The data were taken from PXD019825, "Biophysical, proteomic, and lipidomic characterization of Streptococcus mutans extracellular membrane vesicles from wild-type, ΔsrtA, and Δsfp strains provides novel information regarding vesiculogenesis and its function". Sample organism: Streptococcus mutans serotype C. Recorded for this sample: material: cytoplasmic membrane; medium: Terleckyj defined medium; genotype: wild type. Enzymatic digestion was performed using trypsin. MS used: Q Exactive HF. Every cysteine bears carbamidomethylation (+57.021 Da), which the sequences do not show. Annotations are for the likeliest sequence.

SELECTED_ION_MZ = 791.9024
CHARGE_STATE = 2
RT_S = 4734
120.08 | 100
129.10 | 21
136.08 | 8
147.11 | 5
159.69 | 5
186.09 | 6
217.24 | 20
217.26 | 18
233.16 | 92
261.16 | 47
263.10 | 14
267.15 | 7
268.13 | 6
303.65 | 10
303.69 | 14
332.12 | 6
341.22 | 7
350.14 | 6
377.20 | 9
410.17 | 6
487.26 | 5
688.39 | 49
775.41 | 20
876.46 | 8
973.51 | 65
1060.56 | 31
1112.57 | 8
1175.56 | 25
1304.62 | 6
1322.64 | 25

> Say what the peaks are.
147.11: y1 +K, 377.20: y3 +TE, 688.39: y6 +PTL, 775.41: y7 +S, 876.46: y8 +T, 973.51: y9 +P, 487.26: y9(2+), 1060.56: y10 +S, 1175.56: y11 +D, 1322.64: y12 +F, 261.16: b2 +LF, 129.10: y1-H2O, 1304.62: y12-H2O, 233.16: a2, 263.10: int. FD, 332.12: int. FDS-H2O, 350.14: int. FDS, 410.17: int. FFD, 120.08: imm. F

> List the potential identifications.
LFFDSPTSPTLTEK (confidence 0.99)